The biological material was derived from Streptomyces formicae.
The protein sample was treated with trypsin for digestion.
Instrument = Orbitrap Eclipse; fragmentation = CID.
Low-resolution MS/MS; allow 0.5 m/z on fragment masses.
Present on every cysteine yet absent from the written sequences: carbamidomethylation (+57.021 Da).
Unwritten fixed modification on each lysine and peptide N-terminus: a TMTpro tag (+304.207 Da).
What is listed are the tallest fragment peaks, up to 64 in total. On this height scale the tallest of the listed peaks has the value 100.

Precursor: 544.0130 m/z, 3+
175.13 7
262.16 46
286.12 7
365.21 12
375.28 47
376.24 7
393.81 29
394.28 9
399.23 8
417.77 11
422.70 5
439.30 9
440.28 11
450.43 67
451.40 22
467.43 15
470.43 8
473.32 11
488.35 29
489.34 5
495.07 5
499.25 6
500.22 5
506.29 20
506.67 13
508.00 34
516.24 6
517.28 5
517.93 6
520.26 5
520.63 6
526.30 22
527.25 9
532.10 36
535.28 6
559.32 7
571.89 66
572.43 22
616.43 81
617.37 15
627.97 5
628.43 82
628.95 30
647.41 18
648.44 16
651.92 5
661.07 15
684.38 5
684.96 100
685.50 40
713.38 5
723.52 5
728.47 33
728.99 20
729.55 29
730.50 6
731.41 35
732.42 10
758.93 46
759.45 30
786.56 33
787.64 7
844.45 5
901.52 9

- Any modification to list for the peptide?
  Modifications to report: none.

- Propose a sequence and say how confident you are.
  #1 VLVIGLDGALLSR	secure

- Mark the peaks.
  175.13 y1, 262.16 y2, 375.28 y3, 488.35 y4, 559.32 y5, 731.41 y7, 844.45 y8, 422.70 y8^2+, 901.52 y9, 786.56 b5, 393.81 b5^2+, 450.43 b6^2+, 571.89 b9^2+, 628.43 b10^2+, 684.96 b11^2+, 728.47 b12^2+, 713.38 y7-H2O, 508.00 y10^2+ or b7^2+, 616.43 y6 or b3, 732.42 y7 13C, 787.64 b5 13C

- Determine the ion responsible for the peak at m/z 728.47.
  m/z: 728.47 | Ion: b12^2+ | Description: the first 12 residues (VLVIGLDGALLS), charge 2+

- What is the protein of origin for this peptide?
  Nucleotide pyrophosphatase (KY5_2995c, A0A291Q963), residues 37 to 49.